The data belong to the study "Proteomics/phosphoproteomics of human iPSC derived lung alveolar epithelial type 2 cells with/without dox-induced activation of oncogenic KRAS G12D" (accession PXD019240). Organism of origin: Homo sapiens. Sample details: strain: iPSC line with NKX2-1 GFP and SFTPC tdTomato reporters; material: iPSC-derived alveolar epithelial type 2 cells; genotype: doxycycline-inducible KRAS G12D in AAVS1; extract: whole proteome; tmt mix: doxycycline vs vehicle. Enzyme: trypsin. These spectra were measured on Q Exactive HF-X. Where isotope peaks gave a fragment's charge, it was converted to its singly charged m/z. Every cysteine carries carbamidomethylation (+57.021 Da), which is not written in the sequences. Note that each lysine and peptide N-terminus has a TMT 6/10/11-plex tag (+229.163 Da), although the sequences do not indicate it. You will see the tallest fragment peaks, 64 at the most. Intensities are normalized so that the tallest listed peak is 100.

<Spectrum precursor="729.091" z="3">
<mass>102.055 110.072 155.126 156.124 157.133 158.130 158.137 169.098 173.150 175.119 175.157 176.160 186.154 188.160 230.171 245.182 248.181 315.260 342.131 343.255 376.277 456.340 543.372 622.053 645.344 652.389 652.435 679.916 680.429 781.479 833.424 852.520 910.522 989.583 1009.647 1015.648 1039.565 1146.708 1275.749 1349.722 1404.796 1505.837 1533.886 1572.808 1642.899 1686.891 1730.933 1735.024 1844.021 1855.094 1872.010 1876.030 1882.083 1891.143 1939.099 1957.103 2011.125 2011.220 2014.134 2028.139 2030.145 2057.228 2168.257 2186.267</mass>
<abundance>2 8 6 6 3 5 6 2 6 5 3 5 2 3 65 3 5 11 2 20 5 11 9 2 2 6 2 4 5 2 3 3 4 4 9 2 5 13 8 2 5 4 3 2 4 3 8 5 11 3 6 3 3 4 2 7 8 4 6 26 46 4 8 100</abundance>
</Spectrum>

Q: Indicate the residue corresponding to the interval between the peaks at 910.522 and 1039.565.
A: Delta = 129.043; match: glutamate (E) (residue mass 129.043).

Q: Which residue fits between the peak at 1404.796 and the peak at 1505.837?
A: For a gap of 101.041, the match is threonine (T), with residue mass 101.048.

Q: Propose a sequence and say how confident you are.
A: ILSHTEEHKKFE
Assignment confidence: 0.99

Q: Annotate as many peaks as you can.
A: 230.171 [cleaved tag] | 343.255 [b1+] | 1146.708 [y5+] | 456.340 [b2+] | 315.260 [a1+] | 1009.647 [y4+] | 543.372 [b3+] | 1275.749 [y6+] | 110.072 [Imm-H] | 652.389 [y3+] | 680.429 [b4+] | 1039.565 [b7+] | 1404.796 [y7+] | 1642.899 [y9+] | 1505.837 [y8+] | 1891.143 [b10+] | 910.522 [b6+] | 1533.886 [b9+] | 652.435 [a4+] | 102.055 [Imm-E] | 781.479 [b5+]

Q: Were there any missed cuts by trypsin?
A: The sequence shows 2: after K9 and K10.

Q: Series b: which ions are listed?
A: b1, b2, b3, b4, b5, b6, b7, b9 and b10.

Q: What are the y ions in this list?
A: y3, y4, y5, y6, y7, y8 and y9.